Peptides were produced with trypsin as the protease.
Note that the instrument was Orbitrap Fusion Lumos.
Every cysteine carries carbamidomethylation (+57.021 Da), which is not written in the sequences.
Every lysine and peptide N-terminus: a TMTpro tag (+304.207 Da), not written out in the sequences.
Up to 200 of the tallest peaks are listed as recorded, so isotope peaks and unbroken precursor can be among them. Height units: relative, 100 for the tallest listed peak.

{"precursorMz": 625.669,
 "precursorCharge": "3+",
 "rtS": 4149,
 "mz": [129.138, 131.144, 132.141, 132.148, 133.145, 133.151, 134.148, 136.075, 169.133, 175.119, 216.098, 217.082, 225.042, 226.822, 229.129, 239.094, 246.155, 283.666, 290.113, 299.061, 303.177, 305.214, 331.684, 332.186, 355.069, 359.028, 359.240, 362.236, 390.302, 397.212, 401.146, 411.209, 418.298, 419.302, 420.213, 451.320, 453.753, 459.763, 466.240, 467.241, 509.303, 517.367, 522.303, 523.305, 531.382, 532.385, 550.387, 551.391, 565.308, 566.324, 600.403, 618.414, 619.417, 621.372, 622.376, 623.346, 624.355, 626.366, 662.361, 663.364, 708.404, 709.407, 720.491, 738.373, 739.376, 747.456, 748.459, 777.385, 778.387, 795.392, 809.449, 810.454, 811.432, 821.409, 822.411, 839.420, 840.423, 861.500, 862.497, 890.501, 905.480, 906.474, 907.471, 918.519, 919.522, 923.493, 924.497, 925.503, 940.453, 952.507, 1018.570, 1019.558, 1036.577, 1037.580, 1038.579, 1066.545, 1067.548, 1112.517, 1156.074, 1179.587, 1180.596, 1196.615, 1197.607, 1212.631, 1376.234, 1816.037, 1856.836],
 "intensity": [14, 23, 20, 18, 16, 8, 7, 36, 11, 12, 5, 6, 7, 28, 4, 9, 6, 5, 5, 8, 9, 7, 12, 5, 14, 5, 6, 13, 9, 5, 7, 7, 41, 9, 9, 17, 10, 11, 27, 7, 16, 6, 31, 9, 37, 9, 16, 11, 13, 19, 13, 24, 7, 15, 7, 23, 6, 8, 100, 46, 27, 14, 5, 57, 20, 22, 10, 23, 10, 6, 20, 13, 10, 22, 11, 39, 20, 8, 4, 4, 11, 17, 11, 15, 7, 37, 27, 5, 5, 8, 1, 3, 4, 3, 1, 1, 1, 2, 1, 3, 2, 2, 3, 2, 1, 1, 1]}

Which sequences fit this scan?
GFGGDTLNTSVYIAR
Estimated confidence: 99%
Other contenders: nothing close

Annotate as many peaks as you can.
175.119 -> y1 +R, 246.155 -> y2 +A, 359.240 -> y3 +I, 522.303 -> y4 +Y, 621.372 -> y5 +V, 708.404 -> y6 +S, 809.449 -> y7 +T, 923.493 -> y8 +N, 1036.577 -> y9 +L, 362.236 -> b1 +G, 509.303 -> b2 +F, 566.324 -> b3 +G, 623.346 -> b4 +G, 738.373 -> b5 +D, 839.420 -> b6 +T, 952.507 -> b7 +L, 1066.545 -> b8 +N, 229.129 -> y2-NH3, 905.480 -> y8-H2O, 906.474 -> y8-NH3, 1018.570 -> y9-H2O, 1019.558 -> y9-NH3, 821.409 -> b6-H2O, 216.098 -> int NT, 217.082 -> int DT, 136.075 -> imm(Y), 305.214 -> cleaved tag, 129.138 -> reporter ion, 131.144 -> reporter ion, 132.141 -> reporter ion, 132.148 -> reporter ion, 133.145 -> reporter ion, 133.151 -> reporter ion, 134.148 -> reporter ion, 523.305 -> y4 iso1, 622.376 -> y5 iso1, 624.355 -> b4 iso1, 709.407 -> y6 iso1, 739.376 -> b5 iso1, 810.454 -> y7 iso1, 822.411 -> b6-H2O iso1, 840.423 -> b6 iso1, 907.471 -> y8-NH3 iso1, 924.497 -> y8 iso1, 925.503 -> y8 iso2, 1037.580 -> y9 iso1, 1038.579 -> y9 iso2, 1067.548 -> b8 iso1